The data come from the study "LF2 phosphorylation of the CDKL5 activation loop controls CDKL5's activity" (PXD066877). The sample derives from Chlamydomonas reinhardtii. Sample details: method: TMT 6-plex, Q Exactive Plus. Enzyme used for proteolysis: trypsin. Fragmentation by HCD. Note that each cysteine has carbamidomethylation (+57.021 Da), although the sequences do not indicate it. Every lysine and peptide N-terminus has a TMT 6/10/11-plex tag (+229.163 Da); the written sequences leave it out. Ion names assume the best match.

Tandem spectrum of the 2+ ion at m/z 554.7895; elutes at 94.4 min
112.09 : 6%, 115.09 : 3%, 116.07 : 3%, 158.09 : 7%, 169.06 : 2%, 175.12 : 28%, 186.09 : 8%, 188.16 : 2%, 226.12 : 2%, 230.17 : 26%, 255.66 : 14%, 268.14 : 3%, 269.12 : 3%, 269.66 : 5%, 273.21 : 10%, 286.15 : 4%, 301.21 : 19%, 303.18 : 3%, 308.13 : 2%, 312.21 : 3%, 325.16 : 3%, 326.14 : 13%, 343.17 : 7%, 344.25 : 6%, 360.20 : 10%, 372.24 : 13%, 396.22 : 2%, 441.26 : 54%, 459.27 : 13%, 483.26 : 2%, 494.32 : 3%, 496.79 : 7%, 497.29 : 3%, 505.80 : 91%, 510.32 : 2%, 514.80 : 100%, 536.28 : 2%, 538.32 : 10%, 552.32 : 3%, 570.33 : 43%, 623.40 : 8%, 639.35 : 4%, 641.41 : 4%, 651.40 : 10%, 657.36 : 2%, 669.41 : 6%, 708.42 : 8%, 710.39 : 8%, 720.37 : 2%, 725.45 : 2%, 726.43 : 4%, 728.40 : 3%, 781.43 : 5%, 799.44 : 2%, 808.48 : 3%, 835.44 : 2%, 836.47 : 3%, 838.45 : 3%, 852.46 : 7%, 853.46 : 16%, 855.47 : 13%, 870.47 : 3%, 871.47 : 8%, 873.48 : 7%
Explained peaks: 175.12 y1 +R | 303.18 y2 +Q | 360.20 y3 +G | 570.33 y5 +PL | 301.21 b1 +A | 372.24 b2 +A | 158.09 y1-NH3 | 286.15 y2-NH3 | 343.17 y3-NH3 | 639.35 y6-H3PO4 | 710.39 y7-H3PO4 | 441.26 b3-H3PO4 | 538.32 b4-H3PO4 | 651.40 b5-H3PO4 | 708.42 b6-H3PO4 | 836.47 b7-H3PO4 | 273.21 a1 | 344.25 a2 | 505.80 precursor-H3PO4++ | 186.09 GQ internal | 396.22 PLGQ internal | 112.09 R-NH3 immonium | 230.17 cleaved tag
Potential peptides:
* AAS(+79.97)PLGQR [firm, 99%]
Theoretical neutral mass: 1107.5641 Da
Explained intensity: 56%
Protein match: Uncharacterized protein (CHLRE_03g151150v5, A0A2K3DVQ4)
Location: 886-893
Stretches of unproven order: P4-L5